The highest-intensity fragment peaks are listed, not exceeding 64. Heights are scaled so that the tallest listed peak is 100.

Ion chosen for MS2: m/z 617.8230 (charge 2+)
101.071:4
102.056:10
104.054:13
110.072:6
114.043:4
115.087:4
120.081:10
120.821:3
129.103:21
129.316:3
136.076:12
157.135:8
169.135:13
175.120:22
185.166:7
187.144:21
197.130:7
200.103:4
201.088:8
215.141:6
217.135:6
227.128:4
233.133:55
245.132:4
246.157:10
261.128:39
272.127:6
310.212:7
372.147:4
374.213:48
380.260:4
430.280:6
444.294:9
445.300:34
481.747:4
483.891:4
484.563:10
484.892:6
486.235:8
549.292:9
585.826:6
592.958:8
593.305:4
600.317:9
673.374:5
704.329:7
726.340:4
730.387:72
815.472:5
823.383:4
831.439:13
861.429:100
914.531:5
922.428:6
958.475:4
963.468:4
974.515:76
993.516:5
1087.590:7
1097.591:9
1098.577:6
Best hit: M(ox)LLMGNEAIAR
Assignment confidence: 99%
Elemental formula: C51H91N15O16S2
Peak identities: 102.056 -> E immonium, 104.054 -> M immonium, 175.120 -> y1, 197.130 -> b2-CH4SO, 201.088 -> internal EA, 233.133 -> a2, 245.132 -> internal LM, 246.157 -> y2, 261.128 -> b2, 310.212 -> b3-CH4SO, 374.213 -> b3, 430.280 -> y4, 730.387 -> y7, 861.429 -> y8, 974.515 -> y9, 1087.590 -> y10

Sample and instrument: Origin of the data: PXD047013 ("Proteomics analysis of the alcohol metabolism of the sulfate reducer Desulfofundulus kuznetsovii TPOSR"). The sample was prepared from Desulfofundulus sp. TPOSR. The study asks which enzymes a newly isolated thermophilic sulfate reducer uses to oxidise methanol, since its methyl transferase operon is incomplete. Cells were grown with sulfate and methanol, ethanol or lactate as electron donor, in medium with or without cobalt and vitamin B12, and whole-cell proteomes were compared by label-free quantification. Experimental condition: strain: TPOSR (DSM 110707); genome: GCF_011393055.1; material: cells; treatment: lactate (20 mM) as electron donor; time: mid-exponential phase. The protease here was trypsin. The measurements used Orbitrap Exploris 480 as the mass spectrometer and HCD for fragmentation.